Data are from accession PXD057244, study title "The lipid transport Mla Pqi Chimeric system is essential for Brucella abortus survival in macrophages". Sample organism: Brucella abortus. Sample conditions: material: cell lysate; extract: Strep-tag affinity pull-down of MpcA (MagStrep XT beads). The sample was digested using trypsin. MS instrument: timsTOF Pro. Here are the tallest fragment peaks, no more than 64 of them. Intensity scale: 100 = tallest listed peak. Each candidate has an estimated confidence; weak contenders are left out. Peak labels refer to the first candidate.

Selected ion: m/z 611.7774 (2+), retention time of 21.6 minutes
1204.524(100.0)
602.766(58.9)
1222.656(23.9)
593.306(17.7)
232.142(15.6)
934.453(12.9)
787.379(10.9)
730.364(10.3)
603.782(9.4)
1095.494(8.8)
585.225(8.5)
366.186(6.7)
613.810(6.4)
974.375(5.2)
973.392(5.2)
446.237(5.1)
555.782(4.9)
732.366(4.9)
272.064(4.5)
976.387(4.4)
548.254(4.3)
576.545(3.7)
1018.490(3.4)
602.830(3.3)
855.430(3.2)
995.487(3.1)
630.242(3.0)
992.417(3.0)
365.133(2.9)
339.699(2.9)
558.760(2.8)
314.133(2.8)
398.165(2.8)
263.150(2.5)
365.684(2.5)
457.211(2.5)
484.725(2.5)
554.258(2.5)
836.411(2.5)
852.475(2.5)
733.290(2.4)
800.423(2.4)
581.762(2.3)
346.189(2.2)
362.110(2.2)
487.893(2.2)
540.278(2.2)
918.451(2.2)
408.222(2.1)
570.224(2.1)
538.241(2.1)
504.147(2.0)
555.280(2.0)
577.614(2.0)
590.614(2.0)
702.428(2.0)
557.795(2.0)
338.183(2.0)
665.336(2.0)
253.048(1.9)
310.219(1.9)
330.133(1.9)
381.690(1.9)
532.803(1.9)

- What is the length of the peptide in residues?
  10 residues.

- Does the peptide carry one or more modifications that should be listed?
  Yes, the peptide has carbamidomethylation on C2.

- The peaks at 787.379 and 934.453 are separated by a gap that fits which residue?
  It works out to 147.074, which fits phenylalanine (F) (residue mass 147.068).

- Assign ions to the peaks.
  [(232.142, "y2 +GR"), (446.237, "y4 +VD"), (593.306, "y5 +F"), (730.364, "y6 +H"), (365.684, "y6²⁺"), (787.379, "y7 +G"), (934.453, "y8 +F"), (630.242, "b5"), (973.392, "b8-H2O"), (974.375, "b8-NH3"), (602.766, "precursor-H2O²⁺")]

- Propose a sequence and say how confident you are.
  QC(cam)FGHFVDGR (confidence 99%)

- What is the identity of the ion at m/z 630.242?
  m/z 630.242 represents b5, namely the first 5 residues (QCFGH), charge 1+.

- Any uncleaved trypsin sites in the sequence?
  Missed cleavages: none.